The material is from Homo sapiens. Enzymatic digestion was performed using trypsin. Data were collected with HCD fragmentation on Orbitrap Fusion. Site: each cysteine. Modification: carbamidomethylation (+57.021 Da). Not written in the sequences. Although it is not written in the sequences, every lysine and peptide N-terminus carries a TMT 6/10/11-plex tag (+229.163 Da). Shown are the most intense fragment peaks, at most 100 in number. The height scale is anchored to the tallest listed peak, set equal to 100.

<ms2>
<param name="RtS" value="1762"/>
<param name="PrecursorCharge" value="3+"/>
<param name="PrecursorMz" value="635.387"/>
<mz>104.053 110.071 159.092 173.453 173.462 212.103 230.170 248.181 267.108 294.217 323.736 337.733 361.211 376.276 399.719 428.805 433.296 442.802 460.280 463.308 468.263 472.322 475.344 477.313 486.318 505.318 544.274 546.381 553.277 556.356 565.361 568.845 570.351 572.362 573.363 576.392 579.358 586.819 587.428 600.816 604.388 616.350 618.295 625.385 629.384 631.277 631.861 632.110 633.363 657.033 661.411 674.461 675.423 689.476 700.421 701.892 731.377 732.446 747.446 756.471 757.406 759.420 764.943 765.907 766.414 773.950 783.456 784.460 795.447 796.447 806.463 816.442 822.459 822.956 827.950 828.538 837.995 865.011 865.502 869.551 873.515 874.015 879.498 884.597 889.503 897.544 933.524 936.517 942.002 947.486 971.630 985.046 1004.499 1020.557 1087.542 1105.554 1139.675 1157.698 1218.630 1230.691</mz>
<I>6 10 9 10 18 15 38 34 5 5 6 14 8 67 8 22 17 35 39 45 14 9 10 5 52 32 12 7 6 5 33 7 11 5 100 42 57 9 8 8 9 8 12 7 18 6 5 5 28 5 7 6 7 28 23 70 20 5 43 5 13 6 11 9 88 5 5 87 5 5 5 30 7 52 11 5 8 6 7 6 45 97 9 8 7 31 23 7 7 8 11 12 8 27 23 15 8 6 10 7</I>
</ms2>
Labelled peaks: 376.28 -> y1 +K | 505.32 -> y2 +E | 747.45 -> y4 +IE | 933.52 -> y5 +W | 1020.56 -> y6 +S | 1230.69 -> y8 +PL | 587.43 -> b1 +K | 294.22 -> b1 2+ | 674.46 -> b2 +S | 337.73 -> b2 2+ | 884.60 -> b4 +PL | 442.80 -> b4 2+ | 971.63 -> b5 +S | 486.32 -> b5 2+ | 1157.70 -> b6 +W | 579.36 -> b6 2+ | 700.42 -> b8 2+ +IE | 764.94 -> b9 2+ +E | 616.35 -> y3-H2O | 477.31 -> b5-H2O 2+ | 570.35 -> b6-H2O 2+ | 629.38 -> p-H2O 3+ | 159.09 -> immonium W | 230.17 -> cleaved tag
Best hit: KSPLSWIEEK
Estimated probability: 99%
Elemental formula: C80[13C]12H149N16[15N]3O23
Calculated mass: 1903.1387 Da
Intensity explained: 27%
Backbone bonds with an ion: 7 of 9
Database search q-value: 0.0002
Species: Homo sapiens
Measured neutral mass: 1903.139 Da